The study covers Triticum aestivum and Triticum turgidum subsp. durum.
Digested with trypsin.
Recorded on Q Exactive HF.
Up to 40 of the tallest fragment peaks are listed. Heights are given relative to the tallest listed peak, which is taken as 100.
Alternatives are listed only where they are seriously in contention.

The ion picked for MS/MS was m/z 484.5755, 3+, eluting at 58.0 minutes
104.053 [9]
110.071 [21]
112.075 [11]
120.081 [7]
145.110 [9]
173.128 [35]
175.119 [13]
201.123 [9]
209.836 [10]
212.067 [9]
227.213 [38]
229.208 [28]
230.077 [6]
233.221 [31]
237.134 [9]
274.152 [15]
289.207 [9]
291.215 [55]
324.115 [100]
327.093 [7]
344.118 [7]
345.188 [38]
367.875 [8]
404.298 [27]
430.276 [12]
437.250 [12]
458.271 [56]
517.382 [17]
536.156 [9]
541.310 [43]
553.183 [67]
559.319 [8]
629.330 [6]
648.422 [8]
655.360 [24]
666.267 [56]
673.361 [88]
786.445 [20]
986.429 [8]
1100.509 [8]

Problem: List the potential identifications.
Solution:
#1 [+144.1021]-EAITNIINDC[+45.9877]R 99%

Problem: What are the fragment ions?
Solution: y(1) (175.119) | y(2) (324.115) | y(4) (553.183) | y(5) (666.267) | b(1) (274.152) | b(2) (345.188) | b(3) (458.271) | b(4) (559.319) | b(5) (673.361) | b(6) (786.445) | y(4)-17 (536.156) | b(4)-18 (541.310) | a(3) (430.276) | int(ND) (230.077) | tag ion (145.110)

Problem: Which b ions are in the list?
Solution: b1, b2, b3, b4, b5 and b6.

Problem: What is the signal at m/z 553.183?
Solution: m/z: 553.183 | Ion: y(4) | Description: the last 4 residues (NDCR), charge 1+

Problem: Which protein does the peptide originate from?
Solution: Ribosomal protein (TRITD_3Av1G220440, A0A9R0VQH7, Triticum turgidum), residues 11 to 21.